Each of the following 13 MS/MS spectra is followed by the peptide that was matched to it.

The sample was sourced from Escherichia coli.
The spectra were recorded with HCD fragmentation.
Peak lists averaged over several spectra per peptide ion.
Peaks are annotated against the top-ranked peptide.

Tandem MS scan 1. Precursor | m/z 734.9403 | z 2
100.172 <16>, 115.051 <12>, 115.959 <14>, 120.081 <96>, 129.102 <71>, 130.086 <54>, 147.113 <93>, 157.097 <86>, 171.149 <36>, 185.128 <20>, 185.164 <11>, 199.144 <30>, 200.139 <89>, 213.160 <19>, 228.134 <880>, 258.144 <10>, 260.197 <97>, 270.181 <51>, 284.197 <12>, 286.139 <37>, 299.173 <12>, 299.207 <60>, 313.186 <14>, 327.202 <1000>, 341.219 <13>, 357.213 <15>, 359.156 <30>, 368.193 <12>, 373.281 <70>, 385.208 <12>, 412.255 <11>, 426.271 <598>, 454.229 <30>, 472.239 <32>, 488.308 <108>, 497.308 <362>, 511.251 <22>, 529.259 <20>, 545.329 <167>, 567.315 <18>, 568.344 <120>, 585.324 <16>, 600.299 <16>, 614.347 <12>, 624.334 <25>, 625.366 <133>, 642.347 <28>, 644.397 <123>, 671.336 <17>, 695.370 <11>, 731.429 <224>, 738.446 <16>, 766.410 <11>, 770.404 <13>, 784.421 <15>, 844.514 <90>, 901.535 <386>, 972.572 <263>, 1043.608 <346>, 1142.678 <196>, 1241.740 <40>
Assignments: 115.051 = b1, 129.102 = y1-H2O, 130.086 = y1-NH3, 147.113 = y1, 157.097 = internal VG, 171.149 = internal VV-CO, 185.164 = internal IV-CO, 199.144 = internal VV, 200.139 = a2, 213.160 = internal IV, 228.134 = b2, 258.144 = internal GLS, 260.197 = y2, 270.181 = internal VVA, 286.139 = internal GDI, 299.173 = internal VAAG, 299.207 = a3, 313.186 = internal AAGL, 327.202 = b3, 341.219 = internal VVAA, 357.213 = y7-H2O++, 359.156 = internal SVGD, 373.281 = y3, 385.208 = internal VGDI, 426.271 = b4, 488.308 = y4, 497.308 = b5, 545.329 = y5, 568.344 = b6, 625.366 = b7, 644.397 = y6, 731.429 = y7, 738.446 = b8, 844.514 = y8, 901.535 = y9, 972.572 = y10, 1043.608 = y11, 1142.678 = y12, 1241.740 = y13
Call: [Carbamyl]-AIVVAAGLSVGDIIK 0.99

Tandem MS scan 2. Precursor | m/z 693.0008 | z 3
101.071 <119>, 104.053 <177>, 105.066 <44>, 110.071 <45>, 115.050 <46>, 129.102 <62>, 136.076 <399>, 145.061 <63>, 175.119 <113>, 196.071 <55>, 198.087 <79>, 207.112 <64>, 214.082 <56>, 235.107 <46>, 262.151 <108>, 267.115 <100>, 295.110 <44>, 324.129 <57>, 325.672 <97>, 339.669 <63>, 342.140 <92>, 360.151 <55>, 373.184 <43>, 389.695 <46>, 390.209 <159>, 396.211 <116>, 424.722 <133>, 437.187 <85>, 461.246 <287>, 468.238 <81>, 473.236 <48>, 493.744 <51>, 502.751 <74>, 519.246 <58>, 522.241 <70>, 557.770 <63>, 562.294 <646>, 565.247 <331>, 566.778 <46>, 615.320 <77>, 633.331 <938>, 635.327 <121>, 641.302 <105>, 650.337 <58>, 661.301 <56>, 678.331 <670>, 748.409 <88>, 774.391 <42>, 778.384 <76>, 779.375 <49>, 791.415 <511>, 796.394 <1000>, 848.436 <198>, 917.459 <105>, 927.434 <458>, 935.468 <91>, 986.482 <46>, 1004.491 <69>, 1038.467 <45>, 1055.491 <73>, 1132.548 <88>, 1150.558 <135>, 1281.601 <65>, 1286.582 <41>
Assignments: 101.071 = imm(Q), 104.053 = imm(M), 110.071 = imm(H), 115.050 = b1, 136.076 = imm(Y), 145.061 = internal GS, 175.119 = y1, 207.112 = internal YA-CO, 235.107 = internal YA, 262.151 = y2, 267.115 = internal MY-CO, 295.110 = internal MY, 339.669 = b6++, 360.151 = internal GSSQ, 373.184 = y3-NH3, 389.695 = y7-H2O++, 390.209 = y3, 396.211 = b7++, 424.722 = b8++, 437.187 = b4, 461.246 = y4, 468.238 = b9++, 502.751 = b10-H2O++, 519.246 = y9-H2O++, 562.294 = y5, 565.247 = b5, 566.778 = b11-H2O++, 615.320 = y6-H2O, 633.331 = y6, 641.302 = b12++, 650.337 = a6, 661.301 = b6-NH3, 678.331 = b6, 774.391 = b7-NH3, 778.384 = y7-H2O, 779.375 = y7-H2O 13C, 791.415 = b7, 796.394 = y7, 848.436 = b8, 917.459 = b9-H2O, 927.434 = y8, 935.468 = b9, 1004.491 = b10-H2O, 1038.467 = y9-NH3, 1055.491 = y9, 1132.548 = b11-H2O, 1150.558 = b11, 1281.601 = b12, 1286.582 = y12
Call: [Carbamyl]-AANHQIIGSSQMYATAQSR 0.99

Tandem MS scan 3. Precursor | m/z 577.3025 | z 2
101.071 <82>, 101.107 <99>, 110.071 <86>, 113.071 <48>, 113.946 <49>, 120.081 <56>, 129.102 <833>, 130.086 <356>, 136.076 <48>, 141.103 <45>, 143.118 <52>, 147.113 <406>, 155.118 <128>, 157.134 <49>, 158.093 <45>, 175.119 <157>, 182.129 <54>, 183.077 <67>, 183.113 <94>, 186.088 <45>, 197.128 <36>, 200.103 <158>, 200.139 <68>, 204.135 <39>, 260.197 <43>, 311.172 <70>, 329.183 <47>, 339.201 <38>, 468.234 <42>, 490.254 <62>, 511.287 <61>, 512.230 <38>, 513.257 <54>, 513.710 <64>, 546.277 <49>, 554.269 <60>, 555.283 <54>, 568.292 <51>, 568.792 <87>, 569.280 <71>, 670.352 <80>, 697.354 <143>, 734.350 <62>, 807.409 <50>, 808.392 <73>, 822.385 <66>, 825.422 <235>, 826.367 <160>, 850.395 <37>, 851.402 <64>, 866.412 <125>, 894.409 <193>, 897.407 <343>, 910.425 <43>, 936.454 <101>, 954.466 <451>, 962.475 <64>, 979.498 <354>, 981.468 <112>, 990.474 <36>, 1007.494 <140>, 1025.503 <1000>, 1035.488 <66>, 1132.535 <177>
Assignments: 101.071 = imm(Q), 101.107 = a1, 182.129 = b2-H2O, 183.113 = b2-NH3, 200.139 = b2, 311.172 = b3-H2O, 329.183 = b3, 339.201 = y3, 511.287 = y5, 513.257 = y9++, 568.292 = precursor-H2O++, 568.792 = precursor-NH3++, 697.354 = y6, 807.409 = y7-H2O, 808.392 = y7-NH3, 825.422 = y7, 936.454 = y8-H2O, 954.466 = y8, 1007.494 = y9-H2O, 1025.503 = y9
Call: KAEQWATGLK, carrying a sodium ion in place of a proton (+21.982 Da) at an undetermined site 0.99

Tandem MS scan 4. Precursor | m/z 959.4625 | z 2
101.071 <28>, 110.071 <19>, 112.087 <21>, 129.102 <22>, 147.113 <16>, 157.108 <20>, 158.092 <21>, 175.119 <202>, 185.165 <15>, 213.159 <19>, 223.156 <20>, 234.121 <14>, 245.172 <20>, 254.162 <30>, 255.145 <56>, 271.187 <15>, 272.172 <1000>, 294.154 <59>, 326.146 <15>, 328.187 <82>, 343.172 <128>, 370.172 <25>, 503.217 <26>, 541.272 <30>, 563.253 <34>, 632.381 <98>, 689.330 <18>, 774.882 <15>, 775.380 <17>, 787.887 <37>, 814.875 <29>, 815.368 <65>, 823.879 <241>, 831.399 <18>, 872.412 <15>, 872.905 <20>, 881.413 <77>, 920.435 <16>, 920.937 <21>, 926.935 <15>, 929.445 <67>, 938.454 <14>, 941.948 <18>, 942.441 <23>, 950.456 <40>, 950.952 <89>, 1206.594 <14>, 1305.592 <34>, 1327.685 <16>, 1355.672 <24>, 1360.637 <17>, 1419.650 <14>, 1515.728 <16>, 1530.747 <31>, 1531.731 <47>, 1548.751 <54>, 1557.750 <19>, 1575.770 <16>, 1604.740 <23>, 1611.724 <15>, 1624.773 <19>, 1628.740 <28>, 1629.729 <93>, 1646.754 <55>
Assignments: 101.071 = imm(Q), 112.087 = imm(R-NH3), 157.108 = y1-H2O, 158.092 = y1-NH3, 175.119 = y1, 254.162 = y2-H2O, 255.145 = y2-NH3, 272.172 = y2, 326.146 = b3-NH3, 343.172 = b3, 370.172 = y3-NH3, 541.272 = y5, 689.330 = b12++, 814.875 = b15-H2O++, 815.368 = b15-NH3++, 823.879 = b15++, 872.412 = b16++, 872.905 = y16-NH3++, 881.413 = y16++, 950.456 = precursor-H2O++, 950.952 = precursor-NH3++, 1360.637 = b12-NH3, 1531.731 = b14, 1557.750 = y14-H2O, 1628.740 = b15-H2O, 1629.729 = b15-NH3, 1646.754 = b15
Call: RADQIQWSAGIEPGDPR and a sodium ion in place of a proton (+21.982 Da), position not fixed by the fragments 0.90

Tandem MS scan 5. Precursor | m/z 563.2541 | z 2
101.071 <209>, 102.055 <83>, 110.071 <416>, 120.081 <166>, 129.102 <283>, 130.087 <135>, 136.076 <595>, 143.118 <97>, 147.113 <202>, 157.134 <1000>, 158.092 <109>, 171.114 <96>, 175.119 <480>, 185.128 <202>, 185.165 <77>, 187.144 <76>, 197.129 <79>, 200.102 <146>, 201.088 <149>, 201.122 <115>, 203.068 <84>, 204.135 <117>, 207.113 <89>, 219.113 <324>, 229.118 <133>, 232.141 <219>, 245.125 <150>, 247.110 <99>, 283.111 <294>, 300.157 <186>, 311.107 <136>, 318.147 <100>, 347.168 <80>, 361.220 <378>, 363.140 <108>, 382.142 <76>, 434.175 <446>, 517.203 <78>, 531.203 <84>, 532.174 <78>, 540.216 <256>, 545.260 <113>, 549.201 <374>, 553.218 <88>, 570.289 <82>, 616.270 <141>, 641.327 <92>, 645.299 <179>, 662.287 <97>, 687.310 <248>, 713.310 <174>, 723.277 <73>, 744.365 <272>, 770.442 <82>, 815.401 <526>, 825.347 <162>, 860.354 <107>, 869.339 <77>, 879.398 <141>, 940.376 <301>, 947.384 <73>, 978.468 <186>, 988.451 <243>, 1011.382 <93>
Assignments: 101.071 = imm(Q), 120.081 = imm(F), 136.076 = imm(Y), 247.110 = b2-CH4SO, 283.111 = a2, 311.107 = b2, 318.147 = b3-CH4SO, 382.142 = b3, 645.299 = y6, 744.365 = y7, 815.401 = y8, 940.376 = b9-NH3, 978.468 = y9
Call: M[Oxidation]YAVFQSGGK, carrying a sodium ion in place of a proton (+21.982 Da) at an undetermined site 0.90

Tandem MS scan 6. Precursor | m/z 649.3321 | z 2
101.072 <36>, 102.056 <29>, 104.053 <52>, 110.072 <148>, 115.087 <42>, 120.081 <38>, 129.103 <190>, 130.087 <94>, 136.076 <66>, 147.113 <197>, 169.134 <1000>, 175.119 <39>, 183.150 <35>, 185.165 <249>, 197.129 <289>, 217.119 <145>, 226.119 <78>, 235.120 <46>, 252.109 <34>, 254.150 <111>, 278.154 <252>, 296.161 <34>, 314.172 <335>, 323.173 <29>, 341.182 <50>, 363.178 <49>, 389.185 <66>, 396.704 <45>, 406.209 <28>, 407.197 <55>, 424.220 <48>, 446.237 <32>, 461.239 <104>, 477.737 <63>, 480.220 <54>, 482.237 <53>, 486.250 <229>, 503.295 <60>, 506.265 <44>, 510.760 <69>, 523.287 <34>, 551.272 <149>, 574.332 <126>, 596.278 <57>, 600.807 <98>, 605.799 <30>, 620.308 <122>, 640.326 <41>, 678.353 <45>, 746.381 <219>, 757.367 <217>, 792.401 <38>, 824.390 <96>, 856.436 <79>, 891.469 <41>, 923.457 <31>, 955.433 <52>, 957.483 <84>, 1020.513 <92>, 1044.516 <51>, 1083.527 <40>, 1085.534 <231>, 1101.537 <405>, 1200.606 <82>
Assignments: 102.056 = imm(E), 104.053 = imm(M), 110.072 = imm(H), 129.103 = y1-H2O, 130.087 = y1-NH3, 147.113 = y1, 169.134 = a2, 197.129 = b2, 252.109 = internal HN, 254.150 = b3, 278.154 = y2, 323.173 = b4-H2O, 341.182 = b4, 389.185 = y3-H2O, 396.704 = b8++, 407.197 = y3, 424.220 = b5-H2O, 446.237 = b9++, 480.220 = internal HNVE, 506.265 = y4, 510.760 = b10++, 523.287 = b6-H2O, 551.272 = y10++, 600.807 = y11++, 620.308 = y5, 640.326 = precursor-H2O++, 678.353 = b7, 757.367 = y6, 792.401 = b8, 856.436 = y7, 891.469 = b9, 957.483 = y8, 1020.513 = b10, 1044.516 = y9, 1083.527 = y10-H2O, 1101.537 = y10, 1200.606 = y11
Call: PVGSTVHNVEMK 0.99

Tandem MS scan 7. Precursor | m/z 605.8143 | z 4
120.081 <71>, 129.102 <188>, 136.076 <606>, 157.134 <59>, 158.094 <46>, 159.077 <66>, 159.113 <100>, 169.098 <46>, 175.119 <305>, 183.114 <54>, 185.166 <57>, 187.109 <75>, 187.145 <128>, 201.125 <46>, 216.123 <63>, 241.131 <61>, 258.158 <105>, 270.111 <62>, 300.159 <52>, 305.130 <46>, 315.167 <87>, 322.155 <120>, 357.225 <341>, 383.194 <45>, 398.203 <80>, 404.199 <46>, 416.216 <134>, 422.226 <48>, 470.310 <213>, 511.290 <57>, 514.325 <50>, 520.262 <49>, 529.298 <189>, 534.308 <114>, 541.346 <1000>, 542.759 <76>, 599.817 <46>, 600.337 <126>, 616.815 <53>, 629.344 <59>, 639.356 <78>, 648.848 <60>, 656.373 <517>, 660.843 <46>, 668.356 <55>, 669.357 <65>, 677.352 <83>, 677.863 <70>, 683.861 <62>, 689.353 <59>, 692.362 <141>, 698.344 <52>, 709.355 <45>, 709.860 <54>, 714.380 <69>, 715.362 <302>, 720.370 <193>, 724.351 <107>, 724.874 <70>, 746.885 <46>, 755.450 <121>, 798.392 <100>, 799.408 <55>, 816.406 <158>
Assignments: 136.076 = imm(Y), 158.094 = y1-NH3, 169.098 = b2-NH3, 175.119 = y1, 258.158 = y2-CH4SO, 300.159 = internal LAD, 305.130 = y2-NH3, 315.167 = b3, 322.155 = y2, 357.225 = y3-CH4SO, 398.203 = b4-H2O, 404.199 = y3-NH3, 416.216 = b4, 470.310 = y4-CH4SO, 511.290 = b5-H2O, 529.298 = b5, 534.308 = y4, 541.346 = y5-CH4SO, 600.337 = b6, 715.362 = b7, 798.392 = b8-H2O, 799.408 = b8-H2O 13C, 816.406 = b8
Call: KGETLADTISVISTYVDAIVM[Oxidation]R + a sodium ion in place of a proton (+21.982 Da) (site open) 0.90

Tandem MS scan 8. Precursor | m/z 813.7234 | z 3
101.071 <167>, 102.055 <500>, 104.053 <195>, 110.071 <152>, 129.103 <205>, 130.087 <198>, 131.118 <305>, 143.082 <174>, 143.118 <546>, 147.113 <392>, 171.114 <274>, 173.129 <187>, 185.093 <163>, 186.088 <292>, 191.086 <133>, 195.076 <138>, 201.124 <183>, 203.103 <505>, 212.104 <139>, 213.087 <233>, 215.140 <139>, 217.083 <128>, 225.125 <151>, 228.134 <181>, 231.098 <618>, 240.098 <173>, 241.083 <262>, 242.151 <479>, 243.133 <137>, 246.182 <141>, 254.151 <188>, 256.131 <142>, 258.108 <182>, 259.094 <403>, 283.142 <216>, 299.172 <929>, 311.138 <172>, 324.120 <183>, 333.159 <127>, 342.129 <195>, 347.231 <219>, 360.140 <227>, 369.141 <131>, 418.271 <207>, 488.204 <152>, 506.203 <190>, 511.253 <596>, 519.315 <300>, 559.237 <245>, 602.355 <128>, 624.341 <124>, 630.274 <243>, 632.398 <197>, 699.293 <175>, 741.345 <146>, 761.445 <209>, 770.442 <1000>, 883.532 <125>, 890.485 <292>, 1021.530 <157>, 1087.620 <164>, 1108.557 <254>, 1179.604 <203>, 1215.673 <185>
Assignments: 101.071 = imm(Q), 102.055 = imm(E), 104.053 = imm(M), 129.103 = y1-H2O, 130.087 = y1-NH3, 147.113 = y1, 201.124 = y4-NH3++, 203.103 = a2, 213.087 = b2-H2O, 231.098 = b2, 246.182 = y2, 342.129 = b3-NH3, 347.231 = y3, 360.140 = internal EET, 418.271 = y4, 699.293 = b7-NH3
Call: TEQQASALEETAASMEQL[Dioxidation]AATVK 0.90

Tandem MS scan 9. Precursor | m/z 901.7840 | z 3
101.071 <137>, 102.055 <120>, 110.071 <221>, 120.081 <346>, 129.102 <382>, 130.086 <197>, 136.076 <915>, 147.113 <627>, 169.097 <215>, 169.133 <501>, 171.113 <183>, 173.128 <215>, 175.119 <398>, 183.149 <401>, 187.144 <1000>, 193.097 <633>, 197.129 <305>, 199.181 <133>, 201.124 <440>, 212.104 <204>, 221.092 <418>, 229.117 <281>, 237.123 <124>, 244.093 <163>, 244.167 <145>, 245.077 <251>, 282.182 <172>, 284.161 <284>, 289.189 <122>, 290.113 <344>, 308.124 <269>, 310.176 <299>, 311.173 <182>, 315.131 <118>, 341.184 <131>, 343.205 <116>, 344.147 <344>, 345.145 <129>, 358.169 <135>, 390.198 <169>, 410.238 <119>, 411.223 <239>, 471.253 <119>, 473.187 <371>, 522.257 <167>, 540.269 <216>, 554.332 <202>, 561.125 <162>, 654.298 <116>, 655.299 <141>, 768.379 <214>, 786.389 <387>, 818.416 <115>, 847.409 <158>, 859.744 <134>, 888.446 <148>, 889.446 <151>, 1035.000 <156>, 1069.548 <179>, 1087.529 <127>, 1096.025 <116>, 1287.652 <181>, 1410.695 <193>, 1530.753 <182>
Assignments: 101.071 = imm(Q), 102.055 = imm(E), 129.102 = y1-H2O, 130.086 = y1-NH3, 136.076 = imm(Y), 147.113 = y1, 193.097 = a2, 221.092 = b2, 282.182 = internal PIA, 284.161 = internal PVS, 290.113 = b3-H2O, 308.124 = b3, 310.176 = y2, 410.238 = internal PIAQ, 411.223 = y3, 471.253 = internal ILDE, 522.257 = b5, 540.269 = y4, 655.299 = y5, 768.379 = y6, 1035.000 = y19++, 1069.548 = y9, 1530.753 = y14
Call: GYSLTIPIAQEDGAPVSTILDETYK and a sodium ion in place of a proton (+21.982 Da), position not fixed by the fragments 0.99

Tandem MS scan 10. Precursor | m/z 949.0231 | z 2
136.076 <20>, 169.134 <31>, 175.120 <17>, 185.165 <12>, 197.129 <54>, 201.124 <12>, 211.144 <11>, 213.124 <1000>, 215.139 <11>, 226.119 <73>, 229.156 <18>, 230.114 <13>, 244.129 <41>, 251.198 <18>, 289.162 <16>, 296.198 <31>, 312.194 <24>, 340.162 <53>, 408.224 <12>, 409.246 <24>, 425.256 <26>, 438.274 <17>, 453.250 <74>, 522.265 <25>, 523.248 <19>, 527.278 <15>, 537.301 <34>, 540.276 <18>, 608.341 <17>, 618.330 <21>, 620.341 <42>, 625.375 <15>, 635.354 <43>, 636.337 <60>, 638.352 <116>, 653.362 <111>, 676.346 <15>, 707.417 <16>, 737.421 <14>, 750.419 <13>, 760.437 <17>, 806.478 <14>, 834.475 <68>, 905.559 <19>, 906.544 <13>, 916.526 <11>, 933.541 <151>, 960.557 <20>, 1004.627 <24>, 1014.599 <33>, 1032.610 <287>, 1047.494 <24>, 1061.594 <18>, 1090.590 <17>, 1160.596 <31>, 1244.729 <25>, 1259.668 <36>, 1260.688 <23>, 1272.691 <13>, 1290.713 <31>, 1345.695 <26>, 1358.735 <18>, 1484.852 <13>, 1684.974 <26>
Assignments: 175.120 = y1, 201.124 = b2, 289.162 = y2, 408.224 = b4-H2O, 1160.596 = y10, 1259.668 = y11, 1260.688 = y11 13C, 1358.735 = y12
Call: SLPQLVVLSNLELSDNR 0.90

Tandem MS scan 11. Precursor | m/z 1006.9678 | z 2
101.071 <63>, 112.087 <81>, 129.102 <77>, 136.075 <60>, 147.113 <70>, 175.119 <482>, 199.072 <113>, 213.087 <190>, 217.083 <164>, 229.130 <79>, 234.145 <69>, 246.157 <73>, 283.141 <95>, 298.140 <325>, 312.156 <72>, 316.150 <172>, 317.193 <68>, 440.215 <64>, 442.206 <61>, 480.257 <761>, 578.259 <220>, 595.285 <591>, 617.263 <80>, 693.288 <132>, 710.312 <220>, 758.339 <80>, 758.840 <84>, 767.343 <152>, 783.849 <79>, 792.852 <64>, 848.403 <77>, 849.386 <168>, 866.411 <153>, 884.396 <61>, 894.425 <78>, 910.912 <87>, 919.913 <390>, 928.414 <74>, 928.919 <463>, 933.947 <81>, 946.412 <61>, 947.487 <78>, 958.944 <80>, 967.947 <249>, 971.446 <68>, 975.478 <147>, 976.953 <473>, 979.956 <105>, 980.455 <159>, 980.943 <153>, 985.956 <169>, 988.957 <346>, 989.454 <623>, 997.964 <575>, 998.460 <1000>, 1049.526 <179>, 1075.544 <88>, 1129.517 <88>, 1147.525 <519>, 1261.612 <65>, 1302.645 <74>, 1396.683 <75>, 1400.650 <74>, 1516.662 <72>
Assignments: 112.087 = imm(R-NH3), 136.075 = imm(Y), 175.119 = y1, 199.072 = b2-H2O, 217.083 = b2, 229.130 = y2-NH3, 246.157 = y2, 283.141 = internal PGGA, 298.140 = b3-H2O, 316.150 = b3, 317.193 = y3, 480.257 = y4, 578.259 = y5-NH3, 595.285 = y5, 693.288 = y6-NH3, 710.312 = y6, 758.339 = b15-H2O++, 758.840 = b15-H2O++ 13C, 767.343 = b15++, 783.849 = y15-H2O++, 792.852 = y15++, 848.403 = y7-H2O, 866.411 = y7, 884.396 = b17++, 910.912 = b18-H2O++, 919.913 = b18++, 947.487 = a10, 975.478 = b10, 997.964 = precursor-H2O++, 998.460 = precursor-NH3++, 1129.517 = b12-H2O, 1147.525 = b12, 1400.650 = b14-H2O, 1516.662 = b15-NH3
Call: ESVLPGGAIEGDRDDYAAR plus a sodium ion in place of a proton (+21.982 Da), site not determined 0.99

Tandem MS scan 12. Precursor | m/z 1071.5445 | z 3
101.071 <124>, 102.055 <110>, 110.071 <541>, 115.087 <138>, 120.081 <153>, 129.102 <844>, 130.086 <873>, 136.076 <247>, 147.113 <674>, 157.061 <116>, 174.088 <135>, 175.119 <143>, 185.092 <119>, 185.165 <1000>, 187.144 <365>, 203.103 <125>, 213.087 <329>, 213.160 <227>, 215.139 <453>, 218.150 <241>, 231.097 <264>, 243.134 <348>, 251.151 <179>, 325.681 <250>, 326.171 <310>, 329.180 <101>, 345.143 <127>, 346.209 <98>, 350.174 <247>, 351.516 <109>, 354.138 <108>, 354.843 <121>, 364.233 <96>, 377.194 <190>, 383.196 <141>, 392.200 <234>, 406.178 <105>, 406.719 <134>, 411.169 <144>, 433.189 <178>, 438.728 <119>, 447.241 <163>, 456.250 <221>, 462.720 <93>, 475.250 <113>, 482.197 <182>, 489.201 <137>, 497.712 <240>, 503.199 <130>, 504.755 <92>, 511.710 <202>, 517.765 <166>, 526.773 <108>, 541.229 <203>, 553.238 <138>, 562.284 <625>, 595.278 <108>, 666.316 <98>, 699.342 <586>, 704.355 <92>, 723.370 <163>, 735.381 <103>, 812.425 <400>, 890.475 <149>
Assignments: 101.071 = imm(Q), 102.055 = imm(E), 110.071 = imm(H), 129.102 = y1-H2O, 130.086 = y1-NH3, 136.076 = imm(Y), 147.113 = y1, 187.144 = a2, 215.139 = b2, 218.150 = y2, 326.171 = b3-NH3, 329.180 = y3-NH3, 345.143 = internal SEQ, 346.209 = y3, 350.174 = y6++, 354.138 = internal HSE, 364.233 = internal ILH, 406.719 = y7++, 475.250 = y4, 482.197 = internal HSEQ, 562.284 = y5, 699.342 = y6, 812.425 = y7
Call: LTQYSHGAGC[Carbamidomethyl]GC[Carbamidomethyl]KISPKVLETILHSEQAK 0.90

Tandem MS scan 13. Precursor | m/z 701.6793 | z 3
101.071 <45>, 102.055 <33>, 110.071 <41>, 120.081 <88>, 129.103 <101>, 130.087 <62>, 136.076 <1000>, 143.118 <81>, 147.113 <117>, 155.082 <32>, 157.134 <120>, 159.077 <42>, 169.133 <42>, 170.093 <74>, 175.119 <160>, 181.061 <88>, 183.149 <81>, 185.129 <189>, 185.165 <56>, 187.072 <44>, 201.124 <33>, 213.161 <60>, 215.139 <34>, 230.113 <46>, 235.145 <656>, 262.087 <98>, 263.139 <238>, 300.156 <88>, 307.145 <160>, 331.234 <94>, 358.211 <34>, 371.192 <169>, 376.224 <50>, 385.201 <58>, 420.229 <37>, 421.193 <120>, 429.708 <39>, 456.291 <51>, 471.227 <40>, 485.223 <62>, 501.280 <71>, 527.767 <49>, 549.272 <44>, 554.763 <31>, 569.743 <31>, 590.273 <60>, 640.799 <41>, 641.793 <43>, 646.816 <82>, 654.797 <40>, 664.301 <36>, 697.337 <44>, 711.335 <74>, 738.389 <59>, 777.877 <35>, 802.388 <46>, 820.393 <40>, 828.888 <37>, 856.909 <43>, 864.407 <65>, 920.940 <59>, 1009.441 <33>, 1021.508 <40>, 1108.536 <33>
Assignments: 101.071 = imm(Q), 102.055 = imm(E), 120.081 = imm(F), 129.103 = y1-H2O, 130.087 = y1-NH3, 136.076 = imm(Y), 147.113 = y1, 157.134 = internal LA-CO, 185.129 = internal LA, 185.165 = internal VL-CO, 213.161 = internal VL, 235.145 = a2, 263.139 = b2, 307.145 = y2, 358.211 = b3-H2O, 376.224 = b3, 420.229 = y3, 549.272 = y4, 664.301 = y5, 828.888 = y14++, 864.407 = y15++, 920.940 = y16++, 1021.508 = y8
Call: YVLAVAADQLPLFDELC[Carbamidomethyl]K with a potassium ion in place of a proton (+37.956 Da); the site is not settled 0.99